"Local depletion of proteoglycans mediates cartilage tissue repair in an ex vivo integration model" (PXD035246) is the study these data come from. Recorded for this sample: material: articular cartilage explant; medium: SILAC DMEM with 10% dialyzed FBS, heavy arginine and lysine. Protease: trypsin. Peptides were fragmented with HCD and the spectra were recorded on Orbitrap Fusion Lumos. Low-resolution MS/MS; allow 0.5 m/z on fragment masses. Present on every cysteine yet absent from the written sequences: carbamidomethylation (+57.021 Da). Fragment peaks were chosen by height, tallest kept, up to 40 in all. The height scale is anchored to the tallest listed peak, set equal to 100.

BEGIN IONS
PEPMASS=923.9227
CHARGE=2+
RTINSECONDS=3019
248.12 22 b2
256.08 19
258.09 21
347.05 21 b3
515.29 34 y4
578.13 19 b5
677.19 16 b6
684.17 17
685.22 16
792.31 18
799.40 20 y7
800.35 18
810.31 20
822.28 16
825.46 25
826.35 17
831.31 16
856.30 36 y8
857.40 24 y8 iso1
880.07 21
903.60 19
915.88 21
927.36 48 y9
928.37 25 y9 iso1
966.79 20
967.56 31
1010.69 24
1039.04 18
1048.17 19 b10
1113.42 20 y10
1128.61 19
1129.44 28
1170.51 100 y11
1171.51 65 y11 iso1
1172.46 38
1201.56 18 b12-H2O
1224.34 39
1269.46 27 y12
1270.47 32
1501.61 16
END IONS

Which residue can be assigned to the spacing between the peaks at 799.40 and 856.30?
Gap 56.90: glycine (G), residue mass 57.02.

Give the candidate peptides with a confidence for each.
SCVCAVGWAGNGILCGR[Label:13C(6)15N(4)] - 0.99

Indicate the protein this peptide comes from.
Cartilage oligomeric matrix protein (COMP, A0A8D2BJ94), residues 251 to 267.

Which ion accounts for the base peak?
The signal at m/z 1170.51 corresponds to y11, namely the last 11 residues (GWAGNGILCGR), charge 1+.

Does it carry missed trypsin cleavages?
Zero.